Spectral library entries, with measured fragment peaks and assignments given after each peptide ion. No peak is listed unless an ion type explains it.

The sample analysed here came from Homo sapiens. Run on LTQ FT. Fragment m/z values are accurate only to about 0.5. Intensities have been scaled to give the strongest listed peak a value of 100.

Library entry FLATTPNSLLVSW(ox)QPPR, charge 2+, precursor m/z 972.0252
Mz: 369.25 RelativeIntensity: 23 annotation: y3
Mz: 516.14 RelativeIntensity: 9 annotation: b5-H2O
Mz: 681.36 RelativeIntensity: 16 annotation: y5-H2O
Mz: 705.59 RelativeIntensity: 18 annotation: y12++
Mz: 755.95 RelativeIntensity: 9 annotation: y13++
Mz: 786.51 RelativeIntensity: 39 annotation: y6
Mz: 806.67 RelativeIntensity: 18 annotation: y14++
Mz: 832.57 RelativeIntensity: 11 annotation: b8
Mz: 842.11 RelativeIntensity: 8 annotation: y15++
Mz: 885.63 RelativeIntensity: 15 annotation: y7
Mz: 927.62 RelativeIntensity: 15 annotation: b9-H2O
Mz: 962.97 RelativeIntensity: 100 annotation: precursor-H2O++
Mz: 998.54 RelativeIntensity: 23 annotation: y8
Mz: 1058.75 RelativeIntensity: 8 annotation: b10
Mz: 1244.73 RelativeIntensity: 9 annotation: b12
Mz: 1409.77 RelativeIntensity: 66 annotation: y12
Mz: 1410.63 RelativeIntensity: 9 annotation: y12 isotope
Mz: 1446.83 RelativeIntensity: 8 annotation: b13
Mz: 1510.84 RelativeIntensity: 14 annotation: y13
Mz: 1671.76 RelativeIntensity: 7 annotation: b15
Est. probability: 0.95